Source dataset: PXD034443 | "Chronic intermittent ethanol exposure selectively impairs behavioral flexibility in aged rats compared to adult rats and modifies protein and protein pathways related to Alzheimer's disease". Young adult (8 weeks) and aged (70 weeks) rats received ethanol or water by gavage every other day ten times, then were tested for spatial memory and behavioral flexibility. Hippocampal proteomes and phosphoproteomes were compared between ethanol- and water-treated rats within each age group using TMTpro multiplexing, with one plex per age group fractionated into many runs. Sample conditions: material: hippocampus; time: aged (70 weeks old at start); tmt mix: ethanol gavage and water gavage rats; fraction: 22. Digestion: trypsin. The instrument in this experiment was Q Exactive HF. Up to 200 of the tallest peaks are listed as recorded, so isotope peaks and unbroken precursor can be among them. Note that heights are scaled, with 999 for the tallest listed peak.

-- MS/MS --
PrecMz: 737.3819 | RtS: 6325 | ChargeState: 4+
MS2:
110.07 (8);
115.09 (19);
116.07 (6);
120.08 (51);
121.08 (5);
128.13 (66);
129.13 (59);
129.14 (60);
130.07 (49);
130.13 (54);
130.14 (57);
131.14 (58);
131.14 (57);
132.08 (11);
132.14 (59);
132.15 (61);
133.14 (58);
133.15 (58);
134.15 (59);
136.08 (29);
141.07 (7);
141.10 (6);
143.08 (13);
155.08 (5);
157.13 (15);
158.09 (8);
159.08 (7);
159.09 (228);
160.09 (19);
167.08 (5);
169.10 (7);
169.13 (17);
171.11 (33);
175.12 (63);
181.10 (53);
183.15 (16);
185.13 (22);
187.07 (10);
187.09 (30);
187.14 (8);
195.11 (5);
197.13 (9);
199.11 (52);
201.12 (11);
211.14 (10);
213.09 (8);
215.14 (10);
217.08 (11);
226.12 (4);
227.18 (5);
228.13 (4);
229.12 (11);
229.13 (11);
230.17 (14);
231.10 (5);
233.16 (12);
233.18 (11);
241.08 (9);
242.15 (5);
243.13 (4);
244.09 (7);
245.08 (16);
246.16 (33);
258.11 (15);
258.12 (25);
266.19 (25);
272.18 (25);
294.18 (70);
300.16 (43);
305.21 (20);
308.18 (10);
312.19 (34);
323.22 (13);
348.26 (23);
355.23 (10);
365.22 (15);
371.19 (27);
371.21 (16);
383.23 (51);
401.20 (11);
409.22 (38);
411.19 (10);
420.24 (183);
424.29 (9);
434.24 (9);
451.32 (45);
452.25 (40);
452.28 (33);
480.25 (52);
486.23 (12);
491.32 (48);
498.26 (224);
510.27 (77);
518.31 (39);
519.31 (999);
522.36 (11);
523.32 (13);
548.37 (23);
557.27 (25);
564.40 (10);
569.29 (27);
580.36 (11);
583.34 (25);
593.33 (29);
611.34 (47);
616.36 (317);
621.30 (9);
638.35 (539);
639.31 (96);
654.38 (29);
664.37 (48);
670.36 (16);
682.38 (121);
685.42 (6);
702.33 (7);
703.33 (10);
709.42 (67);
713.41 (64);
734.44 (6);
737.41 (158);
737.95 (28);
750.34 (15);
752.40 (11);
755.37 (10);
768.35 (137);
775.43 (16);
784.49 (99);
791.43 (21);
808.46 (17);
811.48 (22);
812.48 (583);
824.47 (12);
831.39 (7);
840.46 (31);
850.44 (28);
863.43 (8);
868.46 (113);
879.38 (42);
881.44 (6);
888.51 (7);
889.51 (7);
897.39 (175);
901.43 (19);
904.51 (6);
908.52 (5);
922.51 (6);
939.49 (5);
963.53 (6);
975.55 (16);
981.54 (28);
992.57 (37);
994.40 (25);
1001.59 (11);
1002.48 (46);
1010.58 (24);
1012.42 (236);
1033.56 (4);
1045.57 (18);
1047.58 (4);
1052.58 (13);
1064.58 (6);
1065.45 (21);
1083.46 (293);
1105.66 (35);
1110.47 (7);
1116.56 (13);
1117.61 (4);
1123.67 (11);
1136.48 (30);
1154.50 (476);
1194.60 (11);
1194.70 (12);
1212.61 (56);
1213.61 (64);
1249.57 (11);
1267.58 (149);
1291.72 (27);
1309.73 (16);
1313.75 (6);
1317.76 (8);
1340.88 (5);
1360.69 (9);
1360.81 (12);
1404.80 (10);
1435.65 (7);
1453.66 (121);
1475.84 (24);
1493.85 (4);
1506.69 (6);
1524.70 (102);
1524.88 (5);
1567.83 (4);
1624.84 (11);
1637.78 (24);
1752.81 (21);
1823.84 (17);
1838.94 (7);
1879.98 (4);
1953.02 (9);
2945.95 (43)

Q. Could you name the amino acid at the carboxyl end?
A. Arginine (R)

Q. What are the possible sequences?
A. [TMTpro]-DVPPVPTLADIAWIAADEEETYAR - 0.99

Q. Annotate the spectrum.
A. 115.09 (int(AA-CO)); 128.13 (tag reporter); 129.13 (tag reporter); 129.14 (tag reporter); 130.13 (tag reporter); 130.14 (tag reporter); 131.14 (tag reporter); 131.14 (tag reporter); 132.14 (tag reporter); 132.15 (tag reporter); 133.14 (tag reporter); 133.15 (tag reporter); 134.15 (tag reporter); 136.08 (Imm-Y); 143.08 (int(AA)); 157.13 (int(LA-CO)); 158.09 (y1-NH3); 159.08 (int(AD-CO)); 159.09 (Imm-W); 160.09 (Imm-W iso1); 169.13 (int(VP-CO)); 171.11 (int(PT-CO)); 175.12 (y1); 181.10 (int(PT-H2O)); 185.13 (int(LA)); 187.07 (int(AD)); 187.14 (int(TL-CO)); 195.11 (int(PP)); 197.13 (int(VP)); 199.11 (int(PT)); 201.12 (int(DI-CO)); 213.09 (int(ET-H2O)); 215.14 (int(TL)); 217.08 (int(DE-CO)); 229.12 (int(DI)); 229.13 (y2-NH3); 231.10 (int(ET)); 245.08 (int(DE)); 246.16 (y2); 258.11 (int(AAD)); 258.12 (int(AW)); 294.18 (int(VPP)); 300.16 (int(LAD)); 305.21 (intact tag); 312.19 (int(PTL)); 371.19 (int(ADIA)); 371.21 (int(IAW)); 383.23 (int(PTLA)); 401.20 (int(TLAD)); 409.22 (y3); 420.24 (b1); 486.23 (int(DIAW)); 491.32 (a2); 498.26 (int(PTLAD)); 510.27 (y4); 519.31 (b2); 611.34 (int(PTLADI)); 616.36 (b3); 621.30 (y5-H2O); 639.31 (y5); 685.42 (a4); 713.41 (b4); 750.34 (y6-H2O); 768.35 (y6); 784.49 (a5); 812.48 (b5); 879.38 (y7-H2O); 897.39 (y7); 992.57 (b7-H2O); 994.40 (y8-H2O); 1010.58 (b7); 1012.42 (y8); 1065.45 (y9-H2O); 1083.46 (y9); 1105.66 (b8-H2O); 1123.67 (b8); 1136.48 (y10-H2O); 1154.50 (y10); 1194.70 (b9); 1249.57 (y11-H2O); 1267.58 (y11); 1291.72 (b10-H2O); 1309.73 (b10); 1404.80 (b11-H2O); 1435.65 (y12-H2O); 1453.66 (y12); 1475.84 (b12-H2O); 1493.85 (b12); 1506.69 (y13-H2O); 1524.70 (y13); 1637.78 (y14); 1752.81 (y15); 1823.84 (y16)

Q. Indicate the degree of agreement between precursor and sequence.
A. Calculated m/z 737.3819 implies an error of +0.1 ppm.

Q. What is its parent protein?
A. Mitochondrial fission regulator 1-like (Mtfr1l, Q5XII9), residues 52 to 75 (shared; other genes: 1).

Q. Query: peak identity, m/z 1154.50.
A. Peak at m/z 1154.50, assigned y10: the last 10 residues (AADEEETYAR), charge 1+.